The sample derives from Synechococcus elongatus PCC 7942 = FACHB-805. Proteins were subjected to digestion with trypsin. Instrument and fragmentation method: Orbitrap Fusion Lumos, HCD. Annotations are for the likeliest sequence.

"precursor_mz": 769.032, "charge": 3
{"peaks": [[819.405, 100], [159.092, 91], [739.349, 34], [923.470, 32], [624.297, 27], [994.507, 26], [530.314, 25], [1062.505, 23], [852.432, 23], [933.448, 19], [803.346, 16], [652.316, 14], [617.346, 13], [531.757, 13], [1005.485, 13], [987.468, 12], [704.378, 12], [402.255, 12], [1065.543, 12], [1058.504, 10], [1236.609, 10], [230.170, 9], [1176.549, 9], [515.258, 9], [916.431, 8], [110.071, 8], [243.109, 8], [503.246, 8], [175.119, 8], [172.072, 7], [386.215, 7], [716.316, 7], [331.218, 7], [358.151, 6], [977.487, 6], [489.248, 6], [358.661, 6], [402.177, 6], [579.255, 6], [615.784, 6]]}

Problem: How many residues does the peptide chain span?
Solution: Its length is 19 residues.

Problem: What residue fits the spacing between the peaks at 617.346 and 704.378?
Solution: Observed difference: 87.032. Matching residue: serine (S). Residue mass: 87.032.

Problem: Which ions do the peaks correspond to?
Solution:
| m/z | ion |
|---|---|
| 175.119 | y1 |
| 579.255 | y4 |
| 716.316 | y5 |
| 358.661 | y5++ |
| 803.346 | y6 |
| 402.177 | y6++ |
| 916.431 | y7 |
| 987.468 | y8 |
| 1058.504 | y9 |
| 331.218 | b1 |
| 402.255 | b2 |
| 530.314 | b3 |
| 617.346 | b4 |
| 704.378 | b5 |
| 819.405 | b6 |
| 1005.485 | b7 |
| 1062.505 | b8 |
| 1176.549 | b9 |
| 386.215 | y3-CH4SO |
| 515.258 | y4-CH4SO |
| 652.316 | y5-CH4SO |
| 739.349 | y6-CH4SO |
| 852.432 | y7-CH4SO |
| 923.470 | y8-CH4SO |
| 994.507 | y9-CH4SO |
| 1065.543 | y10-CH4SO |
| 1236.609 | y12-CH4SO |
| 977.487 | a7 |
| 172.072 | internal GN |
| 243.109 | internal GNA |
| 358.151 | internal WGN |
| 110.071 | imm H |
| 159.092 | imm W |
| 230.170 | intact tag |

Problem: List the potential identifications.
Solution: [TMT6plex]-TAQSSDWGNAAALSHEQM[Oxidation]R (very high, 99%)

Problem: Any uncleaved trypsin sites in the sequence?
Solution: None present.

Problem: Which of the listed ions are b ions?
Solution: b1, b2, b3, b4, b5, b6, b7, b8 and b9.

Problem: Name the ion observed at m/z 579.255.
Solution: Identity of m/z 579.255: y4 - the last 4 residues (EQMR), charge 1+.